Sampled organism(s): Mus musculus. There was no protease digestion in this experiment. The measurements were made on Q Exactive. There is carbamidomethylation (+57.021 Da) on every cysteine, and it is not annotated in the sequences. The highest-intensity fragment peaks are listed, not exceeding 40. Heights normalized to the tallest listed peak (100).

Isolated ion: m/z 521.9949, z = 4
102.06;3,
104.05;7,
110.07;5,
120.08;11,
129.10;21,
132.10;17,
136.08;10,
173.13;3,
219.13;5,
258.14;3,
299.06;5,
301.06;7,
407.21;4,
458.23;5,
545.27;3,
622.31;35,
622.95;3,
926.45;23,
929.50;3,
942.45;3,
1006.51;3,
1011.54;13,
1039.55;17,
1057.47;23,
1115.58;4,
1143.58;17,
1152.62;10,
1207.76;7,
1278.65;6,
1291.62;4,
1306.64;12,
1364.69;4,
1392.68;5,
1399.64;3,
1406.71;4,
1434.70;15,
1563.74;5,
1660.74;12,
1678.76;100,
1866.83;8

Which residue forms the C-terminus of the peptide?
Leucine or isoleucine, symbol L/I.

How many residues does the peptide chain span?
The peptide is 17 residues long.

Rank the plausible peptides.
NRVHDVREHYQEDMGSL - secure, 99%

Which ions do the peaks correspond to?
b13	1678.76
b5	622.31
b9	1143.58
y1	132.10
b11	1434.70
b10	1306.64
imm(Y)	136.08
b15	1866.83
imm(M)	104.05
a10	1278.65
b12	1563.74
imm(H)	110.07
y2	219.13
a9	1115.58
a11	1406.71
b8	1006.51
imm(E)	102.06
b15+++	622.95
y3-H2O	258.14

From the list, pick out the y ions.
y1 and y2.

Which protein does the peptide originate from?
Fetuin-B (Fetub, Q9QXC1), residues 68 to 84.